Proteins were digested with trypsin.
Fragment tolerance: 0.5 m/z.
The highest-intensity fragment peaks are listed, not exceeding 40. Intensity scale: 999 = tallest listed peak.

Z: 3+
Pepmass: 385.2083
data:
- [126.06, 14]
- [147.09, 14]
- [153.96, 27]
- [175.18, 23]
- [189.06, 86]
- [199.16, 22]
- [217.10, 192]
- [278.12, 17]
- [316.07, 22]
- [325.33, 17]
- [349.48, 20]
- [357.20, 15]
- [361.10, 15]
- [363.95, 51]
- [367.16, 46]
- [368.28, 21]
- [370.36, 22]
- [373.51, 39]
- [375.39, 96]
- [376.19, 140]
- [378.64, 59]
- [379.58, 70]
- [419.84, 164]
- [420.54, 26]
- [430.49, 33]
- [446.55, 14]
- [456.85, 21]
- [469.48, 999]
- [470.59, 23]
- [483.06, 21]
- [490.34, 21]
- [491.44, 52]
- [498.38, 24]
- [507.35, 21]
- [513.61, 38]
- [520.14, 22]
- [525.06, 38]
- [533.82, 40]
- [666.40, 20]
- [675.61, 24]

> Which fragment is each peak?
376.19 -> y3, 491.44 -> y4, 675.61 -> y6, 419.84 -> y7 2+, 469.48 -> y8 2+, 533.82 -> y9 2+, 217.10 -> b2, 316.07 -> b3, 199.16 -> b2-H2O, 189.06 -> a2 or y3 2+

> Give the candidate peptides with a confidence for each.
SEVYALDKTK - 0.99

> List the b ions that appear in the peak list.
b2 and b3.

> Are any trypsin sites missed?
1, after K8.